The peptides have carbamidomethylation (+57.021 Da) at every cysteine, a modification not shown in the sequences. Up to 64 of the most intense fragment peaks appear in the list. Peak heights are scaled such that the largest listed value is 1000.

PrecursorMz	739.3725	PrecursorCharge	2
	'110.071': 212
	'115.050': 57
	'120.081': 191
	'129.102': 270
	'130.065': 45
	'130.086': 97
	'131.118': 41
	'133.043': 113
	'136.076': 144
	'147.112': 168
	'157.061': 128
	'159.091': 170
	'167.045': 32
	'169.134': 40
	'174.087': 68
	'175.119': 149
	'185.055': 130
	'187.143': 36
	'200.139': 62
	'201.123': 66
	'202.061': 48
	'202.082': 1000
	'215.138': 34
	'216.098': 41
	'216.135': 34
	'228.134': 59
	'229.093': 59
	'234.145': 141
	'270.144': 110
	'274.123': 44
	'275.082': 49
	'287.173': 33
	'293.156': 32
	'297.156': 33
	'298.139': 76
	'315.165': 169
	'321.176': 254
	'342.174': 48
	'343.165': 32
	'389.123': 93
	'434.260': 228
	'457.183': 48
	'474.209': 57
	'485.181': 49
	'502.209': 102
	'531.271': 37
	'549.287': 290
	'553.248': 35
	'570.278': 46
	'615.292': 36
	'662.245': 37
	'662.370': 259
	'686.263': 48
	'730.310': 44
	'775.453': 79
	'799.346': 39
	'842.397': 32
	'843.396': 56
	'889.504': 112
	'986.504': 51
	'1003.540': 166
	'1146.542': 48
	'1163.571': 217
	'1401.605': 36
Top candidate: SNICNNIIDLSSK, confident
Molecular formula: C60H104N18O23S; Precursor error: +4.2 ppm; Matched intensity: 70%; Bond coverage: 11 of 12; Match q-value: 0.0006; From protein: Karyopherin beta (PF3D7_0524000, Q8I3M5); Taxon: Plasmodium falciparum; Residues the ladder does not order: S1-N2
Explained peaks: 147.11 y1+, 234.15 y2+, 321.18 y3+, 434.26 y4+, 549.29 y5+, 662.37 y6+, 775.45 y7+, 889.50 y8+, 1003.54 y9+, 1163.57 y10+, 202.08 b2+, 315.17 b3+, 129.10 y1-H2O+, 130.09 y1-NH3+, 216.14 y2-H2O+, 531.27 y5-H2O+, 986.50 y9-NH3+, 1146.54 y10-NH3+, 185.06 b2-NH3+, 297.16 b3-H2O+, 298.14 b3-NH3+, 457.18 b4-H2O+, 799.35 b7-NH3+, 174.09 a2+, 287.17 a3+, 200.14 int. NI-CO, 201.12 int. LS, 228.13 int. NI, 229.09 int. NN, 274.12 int. IC, 275.08 int. CN, 342.17 int. NNI, 389.12 int. CNN, 502.21 int. NICN, 133.04 C(cam) immonium

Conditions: The sample material stems from Plasmodium falciparum 3D7. The sample: material: asexual blood-stage parasites (saponin-isolated); extract: anti-HA immunoprecipitate. enzyme=trypsin. Instrument = Q Exactive HF; fragmentation = HCD.